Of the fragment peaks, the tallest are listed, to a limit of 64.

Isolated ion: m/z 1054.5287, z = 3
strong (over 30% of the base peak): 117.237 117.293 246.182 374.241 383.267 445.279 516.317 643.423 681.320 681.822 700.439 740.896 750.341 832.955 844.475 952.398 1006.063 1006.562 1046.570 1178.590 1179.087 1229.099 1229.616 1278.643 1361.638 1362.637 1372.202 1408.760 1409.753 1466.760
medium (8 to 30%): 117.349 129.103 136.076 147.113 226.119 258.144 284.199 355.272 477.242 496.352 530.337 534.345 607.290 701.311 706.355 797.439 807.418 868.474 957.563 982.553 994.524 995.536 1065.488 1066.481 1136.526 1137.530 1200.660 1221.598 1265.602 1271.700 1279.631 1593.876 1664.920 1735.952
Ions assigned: 477.24 (y4+) | 750.34 (y7+) | 952.40 (y9+) | 1065.49 (y10+) | 1136.53 (y11+) | 1361.64 (y13+) | 681.32 (y13++) | 258.14 (b3+) | 607.29 (b5+) | 706.36 (b6+) | 807.42 (b7+) | 136.08 (imm. Y) | 681.82 (y13++ isotope) | 1137.53 (y11+ isotope) | 1362.64 (y13+ isotope)
Best candidate: SGLYWVTPTRDPLNVTPQALSDGTDNTSR
Confidence: high
Lower-ranked matches: none in contention
PTMs: none
Precursor error: +6.9 ppm
Share of listed intensity explained: 25%
Bond coverage: 10 of 28
Protein match: Flagellar hook-associated protein 1 (DVU_0519, Q72EQ0)
Precursor neutral mass: 3160.564 Da
Residues the ladder does not order: S1-L3, Y4-W5, P8-T16, P17-Q18, S21-D22, G23-D25, N26-R29
Looks chimeric with: LGLVIFPPRDDADALAAQVK, charge 2, m/z 1055.10; its peaks: 147.11 (y1+) | 246.18 (y2+) | 284.20 (b3+) | 374.24 (y3+) | 383.27 (b4+) | 445.28 (y4+) | 496.35 (b5+) | 516.32 (y5+) | 643.42 (b6+) | 700.44 (y7+) | 1409.75 (b13+) | 1466.76 (y14+) | 1593.88 (b15+) | 1735.95 (b17+)

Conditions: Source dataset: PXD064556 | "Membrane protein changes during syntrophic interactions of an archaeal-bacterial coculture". Species in the dataset: Nitratidesulfovibrio vulgaris str. Hildenborough and Methanococcus maripaludis S2. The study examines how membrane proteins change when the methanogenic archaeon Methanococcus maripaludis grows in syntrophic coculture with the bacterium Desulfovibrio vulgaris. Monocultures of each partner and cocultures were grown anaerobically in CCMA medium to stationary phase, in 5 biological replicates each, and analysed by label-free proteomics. The sample: material: whole cells; medium: CCMA medium, anaerobic, 37 °C; time: stationary phase. The proteins underwent trypsin digestion. Instrument: Orbitrap Exploris 480; fragmentation: HCD.